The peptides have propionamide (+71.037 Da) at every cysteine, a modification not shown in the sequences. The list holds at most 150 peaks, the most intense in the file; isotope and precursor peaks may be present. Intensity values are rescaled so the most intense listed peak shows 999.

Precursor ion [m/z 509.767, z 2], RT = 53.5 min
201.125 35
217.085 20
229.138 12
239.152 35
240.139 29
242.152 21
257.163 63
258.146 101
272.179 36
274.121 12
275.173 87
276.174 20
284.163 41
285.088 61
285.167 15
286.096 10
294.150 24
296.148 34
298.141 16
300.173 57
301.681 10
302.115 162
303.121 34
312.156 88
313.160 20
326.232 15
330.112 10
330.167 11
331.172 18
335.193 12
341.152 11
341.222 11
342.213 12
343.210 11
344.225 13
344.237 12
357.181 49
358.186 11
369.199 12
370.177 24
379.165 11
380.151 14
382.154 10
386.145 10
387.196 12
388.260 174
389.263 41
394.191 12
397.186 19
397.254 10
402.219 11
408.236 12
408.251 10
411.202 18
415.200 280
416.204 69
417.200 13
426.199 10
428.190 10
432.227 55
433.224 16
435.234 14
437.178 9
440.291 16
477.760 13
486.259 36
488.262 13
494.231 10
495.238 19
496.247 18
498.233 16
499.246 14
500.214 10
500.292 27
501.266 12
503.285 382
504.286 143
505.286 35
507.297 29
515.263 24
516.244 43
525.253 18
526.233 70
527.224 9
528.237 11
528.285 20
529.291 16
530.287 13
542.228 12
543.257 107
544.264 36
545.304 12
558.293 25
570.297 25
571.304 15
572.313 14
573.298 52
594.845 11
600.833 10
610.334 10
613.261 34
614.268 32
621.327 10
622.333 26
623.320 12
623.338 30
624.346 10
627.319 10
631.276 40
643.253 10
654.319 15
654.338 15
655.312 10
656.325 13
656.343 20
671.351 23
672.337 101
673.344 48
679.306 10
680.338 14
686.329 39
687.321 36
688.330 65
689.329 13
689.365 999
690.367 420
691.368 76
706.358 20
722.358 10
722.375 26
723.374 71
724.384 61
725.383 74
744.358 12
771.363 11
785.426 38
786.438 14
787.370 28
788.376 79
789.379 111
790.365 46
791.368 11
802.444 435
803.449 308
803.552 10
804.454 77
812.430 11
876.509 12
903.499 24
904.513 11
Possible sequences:
- DTLWDIQK: confident
Molecular formula: C46H71N11O15
Calculated monoisotopic mass: 1017.5131 Da
Matched intensity: 68%
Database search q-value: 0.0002
Precursor neutral mass: 1017.519 Da
Residues whose order the peaks leave open: Q7-K8
Labelled peaks: 275.173 -> y2+; 388.260 -> y3+; 503.285 -> y4+; 689.365 -> y5+; 802.444 -> y6+; 903.499 -> y7+; 217.085 -> b2+; 330.167 -> b3+; 516.244 -> b4+; 631.276 -> b5+; 744.358 -> b6+; 257.163 -> y2-H2O+; 258.146 -> y2-NH3+; 486.259 -> y4-NH3+; 671.351 -> y5-H2O+; 672.337 -> y5-NH3+; 785.426 -> y6-NH3+; 312.156 -> b3-H2O+; 498.233 -> b4-H2O+; 613.261 -> b5-H2O+; 242.152 -> internal IQ; 272.179 -> internal LW-CO; 274.121 -> internal WD-CO; 300.173 -> internal LW; 302.115 -> internal WD; 357.181 -> internal DIQ; 415.200 -> internal LWD; 528.285 -> internal LWDI; 543.257 -> internal WDIQ; 276.174 -> y2+ isotope; 303.121 -> internal WD isotope; 313.160 -> b3-H2O+ isotope; 358.186 -> internal DIQ isotope; 389.263 -> y3+ isotope; 416.204 -> internal LWD isotope; 504.286 -> y4+ isotope; 505.286 -> y4+ 2nd isotope; 544.264 -> internal WDIQ isotope; 673.344 -> y5-NH3+ isotope; 690.367 -> y5+ isotope; 691.368 -> y5+ 2nd isotope; 803.449 -> y6+ isotope; 804.454 -> y6+ 2nd isotope

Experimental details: The sample is from Homo sapiens. Sample details: material: cerebral cortex; clinical group: Alzheimer disease; extract: sarkosyl-insoluble fraction. The proteins were cleaved with trypsin. The instrument was timsTOF Pro.